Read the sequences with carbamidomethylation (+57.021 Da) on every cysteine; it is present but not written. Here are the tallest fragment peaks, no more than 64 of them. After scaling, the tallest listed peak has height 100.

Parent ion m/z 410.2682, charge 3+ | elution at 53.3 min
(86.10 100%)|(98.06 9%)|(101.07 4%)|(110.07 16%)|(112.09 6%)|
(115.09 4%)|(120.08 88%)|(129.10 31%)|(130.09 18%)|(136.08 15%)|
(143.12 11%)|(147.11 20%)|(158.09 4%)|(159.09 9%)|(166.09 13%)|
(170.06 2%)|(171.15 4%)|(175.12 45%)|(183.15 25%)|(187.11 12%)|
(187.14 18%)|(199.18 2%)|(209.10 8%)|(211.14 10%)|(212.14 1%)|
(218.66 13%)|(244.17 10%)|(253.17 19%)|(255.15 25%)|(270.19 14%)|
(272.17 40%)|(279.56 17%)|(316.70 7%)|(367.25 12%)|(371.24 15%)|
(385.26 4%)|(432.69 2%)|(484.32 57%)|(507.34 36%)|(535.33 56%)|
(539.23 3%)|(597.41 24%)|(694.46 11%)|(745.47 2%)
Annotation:
L/I immonium	86.10
R-NH3 immonium	112.09
y1-NH3	158.09
y1	175.12
int PL-CO	183.15
int PL	211.14
b2-NH3	253.17
y2-NH3	255.15
b2	270.19
y2	272.17
b6++	316.70
b3	367.25
y3	371.24
y4	484.32
a5	507.34
b5	535.33
y5	597.41
y6	694.46
b7	745.47
Best candidate: LRPPAPLLVPR - 0.99
PTMs: none
Elemental formula: C58H101N17O12
Monoisotopic mass: 1227.7816 Da
Precursor error: +1.0 ppm
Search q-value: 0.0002
Order not fixed by the main ion series: L1-R2, P4-A5

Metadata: The sample was taken from Arabidopsis thaliana. Liquid-grown seedling roots treated with NAA; DTSSP crosslinking, microsome solubilisation in CHAPS, anti-GFP magnetic bead co-IP; short SDS-PAGE, in-gel trypsin digestion; C18 nanoLC 60 min gradient, Q Exactive HF, top-12 HCD. The proteins had been digested by trypsin.